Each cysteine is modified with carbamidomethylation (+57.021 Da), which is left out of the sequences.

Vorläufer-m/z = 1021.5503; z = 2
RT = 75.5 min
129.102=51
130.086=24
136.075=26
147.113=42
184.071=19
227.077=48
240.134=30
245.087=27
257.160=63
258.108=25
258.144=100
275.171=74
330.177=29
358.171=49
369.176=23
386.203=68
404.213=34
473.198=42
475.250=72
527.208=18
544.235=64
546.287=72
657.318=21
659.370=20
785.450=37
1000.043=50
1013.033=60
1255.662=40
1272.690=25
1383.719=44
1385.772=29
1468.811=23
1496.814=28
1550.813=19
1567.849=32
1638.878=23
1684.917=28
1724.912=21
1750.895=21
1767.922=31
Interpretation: [Carbamyl]-SNIDALLSRLEQIAAEQK [99%]
Modifications: carbamylation on the N-terminus; Formula: C86H148N26O31; Error: +2.8 ppm; Explained intensity: 89%; Protein match: RNA-binding protein Raly (RALY, Q9UKM9); Protein's organism: Homo sapiens; Observed mass: 2041.086 Da; Order taken from the database: S1-N2, S8-E11
Peak annotations:
129.102=51 y1-18
130.086=24 y1-17
136.075=26 n/a
147.113=42 y1
184.071=19 n/a
227.077=48 b2-18
240.134=30 n/a
245.087=27 b2
257.160=63 y2-18
258.108=25 int. EQ
258.144=100 y2-17
275.171=74 y2
330.177=29 a3
358.171=49 b3
369.176=23 n/a
386.203=68 y3-18
404.213=34 y3
473.198=42 b4
475.250=72 y4
527.208=18 b5-17
544.235=64 b5
546.287=72 y5
657.318=21 b6
659.370=20 y6
785.450=37 y14^2
1000.043=50 n/a
1013.033=60 parent-17^2
1255.662=40 b11
1272.690=25 y11
1383.719=44 b12
1385.772=29 y12
1468.811=23 a13
1496.814=28 b13
1550.813=19 b14-17
1567.849=32 b14
1638.878=23 b15
1684.917=28 y15
1724.912=21 n/a
1750.895=21 b16-17
1767.922=31 b16

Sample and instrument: Sample origin: Homo sapiens. Peptides were produced with trypsin as the protease. Fragmentation was done with HCD.